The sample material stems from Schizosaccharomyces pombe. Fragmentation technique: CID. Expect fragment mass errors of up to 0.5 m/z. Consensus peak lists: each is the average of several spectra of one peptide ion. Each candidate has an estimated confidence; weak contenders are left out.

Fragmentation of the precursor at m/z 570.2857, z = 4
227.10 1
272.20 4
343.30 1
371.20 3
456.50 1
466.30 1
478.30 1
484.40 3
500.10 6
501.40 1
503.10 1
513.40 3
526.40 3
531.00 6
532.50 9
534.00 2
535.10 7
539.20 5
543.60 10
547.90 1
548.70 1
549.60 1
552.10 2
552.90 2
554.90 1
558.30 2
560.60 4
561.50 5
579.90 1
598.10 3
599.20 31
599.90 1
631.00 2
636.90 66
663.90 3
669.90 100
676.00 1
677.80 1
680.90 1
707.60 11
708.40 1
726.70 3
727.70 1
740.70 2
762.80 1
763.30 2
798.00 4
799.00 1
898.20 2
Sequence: TGIVLSLPHGYDGQGPEHSSAR
Est. probability: 90%
PTMs: none | Formula: C98H152N30O33 | Calculated mass: 2277.1138 Da | Bonds covered: 7 of 21
Peaks accounted for:
227.10 1 n/a
272.20 4 b(3)
343.30 1 n/a
371.20 3 b(4)
456.50 1 n/a
466.30 1 n/a
478.30 1 n/a
484.40 3 b(5)
500.10 6 y(14)^3+
501.40 1 n/a
503.10 1 n/a
513.40 3 y(10)^2+
526.40 3 n/a
531.00 6 n/a
532.50 9 y(15)^3+
534.00 2 n/a
535.10 7 n/a
539.20 5 y(5)-H2O
543.60 10 n/a
547.90 1 n/a
548.70 1 n/a
549.60 1 n/a
552.10 2 n/a
552.90 2 n/a
554.90 1 n/a
558.30 2 n/a
560.60 4 n/a
561.50 5 n/a
579.90 1 n/a
598.10 3 n/a
599.20 31 y(17)^3+
599.90 1 n/a
631.00 2 n/a
636.90 66 y(18)^3+
663.90 3 n/a
669.90 100 y(19)^3+
676.00 1 n/a
677.80 1 n/a
680.90 1 n/a
707.60 11 y(20)^3+
708.40 1 n/a
726.70 3 n/a
727.70 1 n/a
740.70 2 n/a
762.80 1 n/a
763.30 2 n/a
798.00 4 y(15)^2+
799.00 1 n/a
898.20 2 n/a